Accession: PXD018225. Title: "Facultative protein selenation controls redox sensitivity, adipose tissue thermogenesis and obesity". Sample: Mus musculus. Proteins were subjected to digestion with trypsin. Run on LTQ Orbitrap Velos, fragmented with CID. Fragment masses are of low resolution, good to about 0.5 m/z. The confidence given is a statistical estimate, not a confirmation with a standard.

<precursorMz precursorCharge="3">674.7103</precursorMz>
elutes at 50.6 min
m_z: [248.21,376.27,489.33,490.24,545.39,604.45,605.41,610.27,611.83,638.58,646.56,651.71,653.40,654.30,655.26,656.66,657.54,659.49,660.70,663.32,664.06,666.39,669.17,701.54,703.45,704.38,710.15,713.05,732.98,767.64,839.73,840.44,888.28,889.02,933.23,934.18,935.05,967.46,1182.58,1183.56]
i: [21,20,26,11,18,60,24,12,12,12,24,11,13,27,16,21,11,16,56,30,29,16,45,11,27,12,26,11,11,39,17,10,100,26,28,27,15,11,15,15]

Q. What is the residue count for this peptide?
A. Peptide length = 13 residues.

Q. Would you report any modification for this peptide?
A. Yes, the peptide has a TMT 6/10/11-plex tag on the N-terminus, N-ethylmaleimide on C3 and a TMT 6/10/11-plex tag on K13.

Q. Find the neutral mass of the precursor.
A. 2021.109 Da, obtained as 3 × (m/z − 1.00728).

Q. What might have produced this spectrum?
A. (tmt)-VLC(nem)PAETNHVDIK(tmt) [99%]

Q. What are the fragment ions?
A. y1 at 376.27; y2 at 489.33; y2 isotope at 490.24; y3 at 604.45; y3 isotope at 605.41; b9++ at 660.70; y4 at 703.45; y4 isotope at 704.38; b10++ at 710.15; b11++ at 767.64; y5 at 840.44; b6 at 967.46; b8 at 1182.58

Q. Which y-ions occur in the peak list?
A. y1, y2, y3, y4 and y5.

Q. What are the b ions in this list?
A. b6, b8, b9, b10 and b11.

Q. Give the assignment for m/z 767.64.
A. Peak at m/z 767.64, assigned b11++: the first 11 residues (VLCPAETNHVD), charge 2+.

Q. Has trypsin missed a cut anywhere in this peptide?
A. No.